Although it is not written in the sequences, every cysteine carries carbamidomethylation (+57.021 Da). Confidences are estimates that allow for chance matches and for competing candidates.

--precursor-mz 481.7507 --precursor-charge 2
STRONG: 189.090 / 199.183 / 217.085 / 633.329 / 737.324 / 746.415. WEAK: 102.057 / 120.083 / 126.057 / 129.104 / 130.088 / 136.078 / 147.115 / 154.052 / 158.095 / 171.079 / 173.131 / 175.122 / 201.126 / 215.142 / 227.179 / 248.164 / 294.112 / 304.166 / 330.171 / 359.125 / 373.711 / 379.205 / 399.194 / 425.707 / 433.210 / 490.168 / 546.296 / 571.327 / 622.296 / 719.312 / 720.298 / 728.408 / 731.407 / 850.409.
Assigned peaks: imm(E) = 102.057 | y(1)-NH3 = 158.095 | internal-IS-CO = 173.131 | y(1) = 175.122 | a(2) = 189.090 | internal-IS = 201.126 | b(2) = 217.085 | y(2) = 304.166 | b(3) = 330.171 | y(6)++ = 373.711 | b(4)-H2O = 399.194 | y(3) = 433.210 | y(4) = 546.296 | y(5) = 633.329 | y(6)-H2O = 728.408 | y(6) = 746.415
Peptide candidates:
* SEISIEER: confident, 99%
Elemental formula: C39H67N11O17
Theoretical neutral mass: 961.4716 Da
Precursor error: +15.8 ppm
Protein: Segregation and condensation protein A (scpA, A0A1D2KAI0)
Precursor neutral mass: 961.487 Da
Order not shown by the fragments: S1-E2

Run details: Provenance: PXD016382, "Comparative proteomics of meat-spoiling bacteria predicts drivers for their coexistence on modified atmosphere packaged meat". Conditions of this sample: material: bacterial cells; medium: meat simulation medium; time: exponential growth phase. The proteins underwent trypsin digestion. The fragmentation method was HCD, and the measurements were made on Q Exactive HF-X.